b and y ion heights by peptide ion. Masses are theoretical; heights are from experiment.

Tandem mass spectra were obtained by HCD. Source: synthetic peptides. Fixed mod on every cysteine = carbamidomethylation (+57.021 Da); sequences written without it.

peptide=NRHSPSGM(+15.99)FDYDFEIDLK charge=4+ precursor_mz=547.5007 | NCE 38
147.113  53 [y1]
248.125  6 [b4^2]
260.197  72 [y2]
271.151  25 [b2]
295.133  5 [b8^3]
368.678  95 [b7^2]
375.224  30 [y3]
408.210  22 [b3]
442.196  100 [b8^2]
488.308  41 [y4]
495.242  51 [b4]
515.730  15 [b9^2]
573.243  54 [b10^2]
617.350  40 [y5]
679.327  6 [b6]
712.288  13 [b12^2]
736.349  28 [b7]
764.419  28 [y6]
879.446  15 [y7]
883.384  16 [b8]

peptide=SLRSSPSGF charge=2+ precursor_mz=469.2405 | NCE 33
166.086  100 [y1]
201.123  7 [b2]
223.108  62 [y2]
266.148  2 [b5^2]
310.140  6 [y3]
314.674  6 [b6^2]
357.224  10 [b3]
358.190  2 [b7^2]
386.701  2 [b8^2]
407.193  13 [y4]
444.257  5 [b4]
531.289  57 [b5]
628.341  3 [b6]
715.373  68 [b7]
737.358  15 [y7]
772.395  79 [b8]

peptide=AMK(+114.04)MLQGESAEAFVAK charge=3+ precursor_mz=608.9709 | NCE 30
147.113  16 [y1]
203.085  20 [b2]
218.150  34 [y2]
317.218  22 [y3]
345.177  7 [b5^2]
368.205  2 [y7^2]
409.207  5 [b6^2]
411.721  4 [y8^2]
437.717  3 [b7^2]
445.223  30 [b3]
464.287  24 [y4]
502.239  3 [b8^2]
535.324  48 [y5]
545.755  2 [b9^2]
568.783  3 [y11^2]
576.263  28 [b4]
625.325  2 [y12^2]
645.794  2 [b11^2]
664.366  66 [y6]
689.347  33 [b5]
735.404  48 [y7]
811.914  21 [y14^2]
817.406  12 [b6]
822.436  100 [y8]
874.427  10 [b7]
877.434  2 [y15^2]
951.478  13 [y9]
1003.470  6 [b8]
1008.500  66 [y10]
1136.558  7 [y11]
1249.642  6 [y12]
1380.683  1 [y13]

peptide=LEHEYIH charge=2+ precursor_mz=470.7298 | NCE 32
156.077  100 [y1]
269.161  9 [y2]
349.666  74 [y5^2]
380.193  16 [b3]
414.188  12 [y6^2]
432.224  13 [y3]
509.235  18 [b4]
561.267  18 [y4]
672.299  23 [b5]
698.326  24 [y5]
827.368  7 [y6]

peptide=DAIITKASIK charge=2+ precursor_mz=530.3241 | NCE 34
147.113  88 [y1]
187.071  52 [b2]
260.197  28 [y2]
300.155  69 [b3]
324.208  2 [y6^2]
347.229  15 [y3]
380.750  25 [y7^2]
413.239  7 [b4]
418.266  20 [y4]
437.292  40 [y8^2]
457.271  2 [b9^2]
472.811  10 [y9^2]
514.287  4 [b5]
546.361  23 [y5]
642.382  3 [b6]
647.409  96 [y6]
713.419  3 [b7]
760.493  100 [y7]
800.451  5 [b8]
873.577  16 [y8]

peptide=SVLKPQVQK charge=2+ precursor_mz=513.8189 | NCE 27
147.113  18 [y1]
187.108  39 [b2]
275.171  9 [y2]
300.192  13 [b3]
364.227  7 [y6^2]
374.240  5 [y3]
376.737  2 [b7^2]
420.769  44 [y7^2]
428.287  3 [b4]
440.766  1 [b8^2]
470.303  6 [y8^2]
502.298  1 [y4]
599.351  100 [y5]
653.398  5 [b6]
727.446  29 [y6]
752.466  15 [b7]
840.530  45 [y7]
880.525  14 [b8]

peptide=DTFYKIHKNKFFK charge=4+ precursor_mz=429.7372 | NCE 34
147.113  100 [y1]
217.082  30 [b2]
221.128  63 [y3^2]
294.181  52 [y2]
316.852  2 [y7^3]
342.197  3 [y5^2]
345.187  2 [b8^3]
441.250  24 [y3]
451.599  14 [y10^3]
474.774  46 [y7^2]
500.622  7 [y11^3]
531.316  23 [y8^2]
534.305  3 [y12^3]
569.345  8 [y4]
595.364  24 [y9^2]
638.346  5 [b10^2]
676.896  15 [y10^2]
683.388  20 [y5]
785.414  2 [b12^2]
811.482  16 [y6]

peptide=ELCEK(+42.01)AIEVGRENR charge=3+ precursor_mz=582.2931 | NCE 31
175.119  2 [y1]
243.134  4 [b2]
289.162  8 [y2]
316.167  3 [y5^2]
365.701  8 [y6^2]
403.165  2 [b3]
430.223  16 [y7^2]
486.765  23 [y8^2]
522.283  63 [y9^2]
607.336  60 [y10^2]
671.857  71 [y11^2]
751.873  100 [y12^2]
808.415  3 [y13^2]

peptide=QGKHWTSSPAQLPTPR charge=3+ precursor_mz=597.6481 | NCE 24
235.640  11 [y4^2]
292.182  3 [y5^2]
440.256  29 [y8^2]
456.720  8 [b8^2]
470.272  100 [y4]
505.246  3 [b9^2]
540.765  16 [b10^2]
583.356  18 [y5]
604.794  24 [b11^2]
661.336  18 [b12^2]
711.415  18 [y6]
782.452  3 [y7]
879.505  16 [y8]
912.432  8 [b8]
1053.569  3 [y10]